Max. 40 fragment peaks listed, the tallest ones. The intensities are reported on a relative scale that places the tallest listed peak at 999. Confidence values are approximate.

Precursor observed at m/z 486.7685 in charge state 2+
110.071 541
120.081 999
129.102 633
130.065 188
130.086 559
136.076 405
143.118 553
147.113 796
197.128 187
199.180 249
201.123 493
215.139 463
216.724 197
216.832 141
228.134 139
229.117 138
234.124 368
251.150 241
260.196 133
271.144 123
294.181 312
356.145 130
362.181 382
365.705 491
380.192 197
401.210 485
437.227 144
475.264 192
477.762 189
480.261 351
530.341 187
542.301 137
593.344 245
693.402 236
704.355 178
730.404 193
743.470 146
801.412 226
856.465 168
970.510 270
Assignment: EIHLWFK (prob. 99%)
Modifications: none | Elemental formula: C49H69N11O10 | Calculated mass: 971.5229 Da | Precursor mass error: -0.5 ppm | Precursor neutral mass: 971.522 Da | Order taken from the database: E1-I2
Peak assignments: y1 at 147.113, y2 at 294.181, y3 at 480.261, y4 at 593.344, y5 at 730.404, y5++ at 365.705, b3 at 380.192, y1-H2O at 129.102, y1-NH3 at 130.086, b3-H2O at 362.181, b4-H2O at 475.264, a2 at 215.139, prec-H2O++ at 477.762, internal IH at 251.150, internal HLW at 437.227, H immonium at 110.071, F immonium at 120.081

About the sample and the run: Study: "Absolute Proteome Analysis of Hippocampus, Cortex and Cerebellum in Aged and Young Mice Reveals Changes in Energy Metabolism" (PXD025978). The origin of the sample is Mus musculus. Sample details: strain: C57BL/10J; extract: SDS lysate, MED FASP LysC and trypsin digest. Proteins were cut into peptides with trypsin. How were the spectra acquired? On Q Exactive HF, using HCD.